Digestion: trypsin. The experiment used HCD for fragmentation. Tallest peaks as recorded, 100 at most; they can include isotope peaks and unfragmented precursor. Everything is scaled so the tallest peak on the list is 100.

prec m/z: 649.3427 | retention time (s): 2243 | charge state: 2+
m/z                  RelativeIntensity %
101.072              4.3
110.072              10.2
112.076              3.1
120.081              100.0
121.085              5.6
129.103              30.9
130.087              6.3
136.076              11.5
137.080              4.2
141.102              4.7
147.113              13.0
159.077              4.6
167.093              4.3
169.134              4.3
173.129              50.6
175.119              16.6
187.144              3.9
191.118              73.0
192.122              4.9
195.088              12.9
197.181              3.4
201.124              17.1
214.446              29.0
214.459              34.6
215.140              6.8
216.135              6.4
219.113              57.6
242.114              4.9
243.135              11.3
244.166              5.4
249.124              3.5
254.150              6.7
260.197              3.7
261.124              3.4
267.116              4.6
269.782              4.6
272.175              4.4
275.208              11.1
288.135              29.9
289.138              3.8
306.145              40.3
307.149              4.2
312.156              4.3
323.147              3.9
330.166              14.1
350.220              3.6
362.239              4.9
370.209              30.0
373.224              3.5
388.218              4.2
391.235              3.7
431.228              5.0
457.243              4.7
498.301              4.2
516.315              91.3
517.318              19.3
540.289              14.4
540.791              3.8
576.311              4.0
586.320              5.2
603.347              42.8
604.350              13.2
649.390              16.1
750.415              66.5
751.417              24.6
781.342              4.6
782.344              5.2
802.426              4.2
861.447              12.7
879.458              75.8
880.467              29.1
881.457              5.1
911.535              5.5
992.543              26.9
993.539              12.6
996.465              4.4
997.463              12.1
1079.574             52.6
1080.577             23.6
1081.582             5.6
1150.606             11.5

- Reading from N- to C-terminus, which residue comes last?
  Lysine (K).

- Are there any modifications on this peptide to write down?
  No, there is none to report.

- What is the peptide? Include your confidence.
  FASLEFSPGSKK
Confidence in the match: firm, 99%

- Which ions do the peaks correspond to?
  120.081 [imm(F)], 121.085 [imm(F) isotope], 129.103 [y1-H2O], 130.087 [y1-NH3], 147.113 [y1], 159.077 [AS internal], 173.129 [SL-CO internal], 191.118 [a2], 192.122 [a2 isotope], 201.124 [SL internal], 215.140 [LE-CO internal], 216.135 [SK internal], 219.113 [b2], 242.114 [SPG internal], 243.135 [LE internal], 275.208 [y2], 288.135 [b3-H2O], 289.138 [b3-H2O isotope], 306.145 [b3], 307.149 [b3 isotope], 312.156 [SLE-H2O internal], 330.166 [SLE internal], 362.239 [y3], 370.209 [PGSK internal], 431.228 [y8-H2O(2+)], 498.301 [y5-H2O], 516.315 [y5], 517.318 [y5 isotope], 540.289 [y10(2+)], 540.791 [y10(2+) isotope], 586.320 [y6-NH3], 603.347 [y6], 604.350 [y6 isotope], 750.415 [y7], 751.417 [y7 isotope], 861.447 [y8-H2O], 879.458 [y8], 880.467 [y8 isotope], 992.543 [y9], 993.539 [y9 isotope], 1079.574 [y10], 1080.577 [y10 isotope], 1081.582 [y10 2nd isotope], 1150.606 [y11]

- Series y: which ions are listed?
  y1, y2, y3, y5, y6, y7, y8, y9, y10 and y11.

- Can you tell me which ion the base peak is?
  For m/z 120.081, the assignment is imm(F): the immonium ion of phenylalanine.